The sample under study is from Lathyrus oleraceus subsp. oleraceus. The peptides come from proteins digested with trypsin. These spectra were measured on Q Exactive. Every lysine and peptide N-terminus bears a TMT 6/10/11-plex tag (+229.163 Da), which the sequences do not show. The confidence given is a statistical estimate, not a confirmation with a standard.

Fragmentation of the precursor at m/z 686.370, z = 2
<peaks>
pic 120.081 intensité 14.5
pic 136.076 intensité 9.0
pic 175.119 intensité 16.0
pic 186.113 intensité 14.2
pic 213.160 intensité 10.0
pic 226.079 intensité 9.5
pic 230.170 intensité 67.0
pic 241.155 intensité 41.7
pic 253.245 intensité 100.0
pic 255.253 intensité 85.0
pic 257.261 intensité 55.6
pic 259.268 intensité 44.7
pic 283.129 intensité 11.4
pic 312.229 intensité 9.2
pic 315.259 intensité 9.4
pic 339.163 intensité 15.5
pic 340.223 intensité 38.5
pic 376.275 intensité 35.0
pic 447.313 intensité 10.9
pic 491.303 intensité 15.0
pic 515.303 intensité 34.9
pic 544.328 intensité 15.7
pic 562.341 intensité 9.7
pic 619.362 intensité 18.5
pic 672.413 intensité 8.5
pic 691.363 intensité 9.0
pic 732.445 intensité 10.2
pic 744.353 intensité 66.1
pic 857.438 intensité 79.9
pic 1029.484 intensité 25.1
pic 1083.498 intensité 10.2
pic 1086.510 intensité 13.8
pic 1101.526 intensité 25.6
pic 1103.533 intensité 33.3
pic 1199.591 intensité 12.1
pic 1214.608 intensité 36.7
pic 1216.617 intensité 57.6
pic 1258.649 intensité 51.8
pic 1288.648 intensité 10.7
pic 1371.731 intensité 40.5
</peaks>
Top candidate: none found
Precursor neutral mass: 1370.725 Da